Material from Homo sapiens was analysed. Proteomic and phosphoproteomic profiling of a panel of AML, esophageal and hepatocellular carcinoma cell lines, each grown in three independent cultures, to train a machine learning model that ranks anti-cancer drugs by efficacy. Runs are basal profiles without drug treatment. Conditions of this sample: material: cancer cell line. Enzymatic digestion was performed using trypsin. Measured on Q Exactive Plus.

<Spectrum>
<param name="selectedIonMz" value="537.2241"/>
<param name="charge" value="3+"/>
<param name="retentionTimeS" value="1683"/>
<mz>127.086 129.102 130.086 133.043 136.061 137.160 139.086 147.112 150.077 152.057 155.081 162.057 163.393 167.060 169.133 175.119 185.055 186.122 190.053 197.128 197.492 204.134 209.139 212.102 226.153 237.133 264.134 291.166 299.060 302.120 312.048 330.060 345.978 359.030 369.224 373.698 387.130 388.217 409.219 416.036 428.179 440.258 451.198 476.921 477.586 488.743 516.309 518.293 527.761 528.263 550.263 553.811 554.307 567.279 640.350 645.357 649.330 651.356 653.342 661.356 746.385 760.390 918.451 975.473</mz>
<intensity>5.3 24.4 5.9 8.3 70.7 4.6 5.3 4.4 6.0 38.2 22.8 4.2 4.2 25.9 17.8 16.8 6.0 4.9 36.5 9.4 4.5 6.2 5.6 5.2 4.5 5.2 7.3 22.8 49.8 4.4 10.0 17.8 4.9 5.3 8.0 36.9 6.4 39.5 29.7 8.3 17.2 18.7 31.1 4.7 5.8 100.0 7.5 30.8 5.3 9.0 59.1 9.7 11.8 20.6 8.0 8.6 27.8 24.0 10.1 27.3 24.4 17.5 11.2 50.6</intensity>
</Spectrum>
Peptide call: DSC(+57.02)QGDSGGPVVC(+57.02)SGK
Est. probability: 0.90
PTMs: carbamidomethylation on C3 and carbamidomethylation on C13 | Formula: C61H100N20O27S2 | Bond coverage: 7 of 15 | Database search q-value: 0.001 | Residues whose order the peaks leave open: D1-G9
Peak assignments: 147.112 -> y1 | 204.134 -> y2 | 291.166 -> y3 | 451.198 -> y4 | 550.263 -> y5 | 649.330 -> y6 | 746.385 -> y7 | 373.698 -> y7 2+ | 129.102 -> y1-H2O | 130.086 -> y1-NH3 | 186.122 -> y2-H2O | 185.055 -> b2-H2O | 133.043 -> immonium C(cam)